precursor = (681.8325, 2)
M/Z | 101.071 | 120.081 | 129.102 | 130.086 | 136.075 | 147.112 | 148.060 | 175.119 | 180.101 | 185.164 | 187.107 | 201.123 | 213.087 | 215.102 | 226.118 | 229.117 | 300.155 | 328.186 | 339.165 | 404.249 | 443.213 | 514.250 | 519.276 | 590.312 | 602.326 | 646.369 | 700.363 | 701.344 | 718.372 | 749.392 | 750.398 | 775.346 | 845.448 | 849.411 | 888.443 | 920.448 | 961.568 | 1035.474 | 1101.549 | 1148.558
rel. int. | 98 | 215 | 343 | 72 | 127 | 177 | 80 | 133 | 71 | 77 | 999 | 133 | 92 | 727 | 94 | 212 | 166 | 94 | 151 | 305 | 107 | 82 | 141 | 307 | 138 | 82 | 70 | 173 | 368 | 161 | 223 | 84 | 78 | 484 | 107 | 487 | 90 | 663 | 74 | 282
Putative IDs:
  DVLDAMQADSGIK 99%
Formula: C56H95N15O22S | Error: +0.6 ppm | Matched intensity: 76% | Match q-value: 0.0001 | Organism: Vibrio cholerae | Precursor neutral mass: 1361.650 Da | Order taken from the database: D1-V2, S10-I12
Explained peaks:
mz,ion
147.112,y1
404.249,y4
519.276,y5
590.312,y6
718.372,y7
849.411,y8
920.448,y9
1035.474,y10
1148.558,y11
215.102,b2
328.186,b3
443.213,b4
514.250,b5
129.102,y1-H2O
130.086,y1-NH3
700.363,y7-H2O
701.344,y7-NH3
187.107,a2
201.123,LD-CO internal
229.117,LD internal
300.155,LDA internal
101.071,imm(Q)

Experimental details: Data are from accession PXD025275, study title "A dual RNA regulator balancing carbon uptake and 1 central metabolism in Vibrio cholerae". Sample source (organism): Vibrio cholerae O1 biovar El Tor str. N16961. Experimental condition: material: cell lysate immunoprecipitate; genotype: wild type with SPA-tagged vcdP over-expression plasmid; treatment: anti-FLAG pull-down; medium: LB; time: mid-log phase. The protease used was trypsin. Acquisition details: instrument Q Exactive Plus, fragmentation HCD.